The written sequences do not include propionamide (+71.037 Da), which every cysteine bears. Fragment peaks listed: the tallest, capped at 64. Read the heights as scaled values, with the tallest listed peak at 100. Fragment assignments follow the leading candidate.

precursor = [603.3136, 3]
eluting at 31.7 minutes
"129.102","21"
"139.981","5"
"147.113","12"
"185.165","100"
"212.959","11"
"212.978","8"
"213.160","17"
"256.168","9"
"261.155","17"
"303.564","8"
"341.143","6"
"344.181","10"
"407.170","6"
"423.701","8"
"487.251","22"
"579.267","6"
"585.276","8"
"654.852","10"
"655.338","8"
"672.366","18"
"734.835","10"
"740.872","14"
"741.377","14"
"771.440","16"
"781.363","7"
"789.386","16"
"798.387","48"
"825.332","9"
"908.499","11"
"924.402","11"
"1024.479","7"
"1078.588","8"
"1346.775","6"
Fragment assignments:
  147.113 y1 +K
  261.155 y2 +N
  487.251 y4 +PE
  672.366 y6 +GK
  771.440 y7 +V
  908.499 y8 +H
  1078.588 y10 +GL
  654.852 y12^2 +TE
  740.872 y14^2 +GD
  798.387 y15^2 +D
  213.160 b2 +LV
  129.102 y1-18
  655.338 y6-17
  789.386 y15-18^2
  185.165 a2
  341.143 PEN internal
  741.377 y14^2 iso1
Best hit: LVDGDTEGLHVGKPENK
Estimated probability: 99%
Lower-ranked matches: none
Elemental formula: C77H126N22O28
Precursor error: +4.3 ppm
Bond coverage: 10 of 16
Protein match: Short/branched chain specific acyl-CoA dehydrogenase, mitochondrial (ACADSB, Q5EAD4)
Protein's organism: Bos taurus

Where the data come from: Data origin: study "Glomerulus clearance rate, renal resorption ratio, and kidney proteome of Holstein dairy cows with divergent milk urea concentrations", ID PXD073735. The sample originates from Bos taurus. Sample details: strain: German Holstein; material: kidney cortex and medulla; medium: total mixed ration, 15% crude protein. Enzyme used for proteolysis: trypsin. The peptides were measured on Q Exactive HF.